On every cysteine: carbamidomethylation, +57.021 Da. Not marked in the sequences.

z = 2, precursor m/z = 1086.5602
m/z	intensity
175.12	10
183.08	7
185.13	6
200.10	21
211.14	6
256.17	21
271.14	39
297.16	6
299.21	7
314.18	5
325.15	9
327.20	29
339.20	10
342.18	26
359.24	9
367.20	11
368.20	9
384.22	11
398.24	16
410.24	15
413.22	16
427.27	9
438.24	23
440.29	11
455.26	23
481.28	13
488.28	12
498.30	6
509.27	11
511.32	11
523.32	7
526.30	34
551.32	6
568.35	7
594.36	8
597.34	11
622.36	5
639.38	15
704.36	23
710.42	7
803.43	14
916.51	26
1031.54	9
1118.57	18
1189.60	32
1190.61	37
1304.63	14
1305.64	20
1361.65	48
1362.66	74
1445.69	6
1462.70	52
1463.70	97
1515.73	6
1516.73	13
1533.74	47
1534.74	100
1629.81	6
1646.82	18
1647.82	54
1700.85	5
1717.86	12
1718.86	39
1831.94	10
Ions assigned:
mz,ion
175.12,y1+ +R
359.24,y3+ +LA
488.28,y4+ +E
704.36,y6+ +SE
803.43,y7+ +V
916.51,y8+ +I
1031.54,y9+ +D
1118.57,y10+ +S
1189.60,y11+ +A
1304.63,y12+ +D
1361.65,y13+ +G
1462.70,y14+ +T
1533.74,y15+ +A
1646.82,y16+ +L
1717.86,y17+ +A
200.10,b2+ +AQ
271.14,b3+ +A
342.18,b4+ +A
455.26,b5+ +L
526.30,b6+ +A
639.38,b7+ +L
710.42,b8+ +A
1515.73,y15-H2O+
1629.81,y16-NH3+
183.08,b2-NH3+
325.15,b4-NH3+
438.24,b5-NH3+
509.27,b6-NH3+
622.36,b7-NH3+
314.18,a4+
427.27,a5+
498.30,a6+
185.13,AL internal
256.17,AAL internal
327.20,AALA internal
384.22,QAAL internal
1190.61,y11+ iso1
1305.64,y12+ iso1
1362.66,y13+ iso1
Candidate: AQAALALATGDASDIVSEELAR
ID confidence: 99%
Mods: none; Elemental formula: C91H154N26O35; Calculated mass: 2171.1070 Da; Explained intensity: 62%; From protein: SLH domain-containing protein (KIW84_012805, A0A9D5BIE7); Species: Pisum sativum; Order not fixed by the main ion series: A1-Q2, S17-E18, L20-A21

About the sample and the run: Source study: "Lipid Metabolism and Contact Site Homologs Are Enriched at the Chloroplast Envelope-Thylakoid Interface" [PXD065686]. The sample analysed here came from Lathyrus oleraceus. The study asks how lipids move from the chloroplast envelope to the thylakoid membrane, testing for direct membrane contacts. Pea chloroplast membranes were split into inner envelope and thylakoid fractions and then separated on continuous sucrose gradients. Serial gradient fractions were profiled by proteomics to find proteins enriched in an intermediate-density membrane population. Experimental condition: material: chloroplast membrane fraction; extract: sucrose gradient membrane fraction, in-gel tryptic digest. Cleaved with trypsin. Source instrument: Orbitrap Eclipse.